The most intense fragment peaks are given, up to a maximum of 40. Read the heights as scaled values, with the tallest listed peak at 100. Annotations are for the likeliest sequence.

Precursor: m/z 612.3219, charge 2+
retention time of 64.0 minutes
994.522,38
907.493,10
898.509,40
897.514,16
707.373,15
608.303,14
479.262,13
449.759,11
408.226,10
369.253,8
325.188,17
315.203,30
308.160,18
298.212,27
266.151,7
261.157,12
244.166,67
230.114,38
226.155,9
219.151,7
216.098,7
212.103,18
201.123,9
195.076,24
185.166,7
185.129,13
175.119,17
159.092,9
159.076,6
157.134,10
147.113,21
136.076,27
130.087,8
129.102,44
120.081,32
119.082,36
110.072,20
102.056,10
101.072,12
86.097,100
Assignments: y1 +K = 147.11; y2 +N = 261.16; y3 +F = 408.23; y4 +A = 479.26; y5 +E = 608.30; y6 +V = 707.37; y8 +SL = 907.49; y9 +S = 994.52; b2 +TQ = 230.11; y1-18 = 129.10; y1-17 = 130.09; b2-18 = 212.10; immonium L/I = 86.10; immonium Q = 101.07; immonium E = 102.06; immonium F = 120.08
Best candidate: TQSSLVEAFNK
Confidence: near certain, 99%
Modified residues: none
Calculated mass: 1222.6194 Da
Share of listed intensity explained: 47%
Backbone bonds with an ion: 8 of 10
Species: Homo sapiens
Residues whose order the peaks leave open: T1-Q2, S4-L5

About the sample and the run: Derived from Homo sapiens. The proteins underwent trypsin digestion. Precursors were fragmented using HCD; instrument: Q Exactive HF.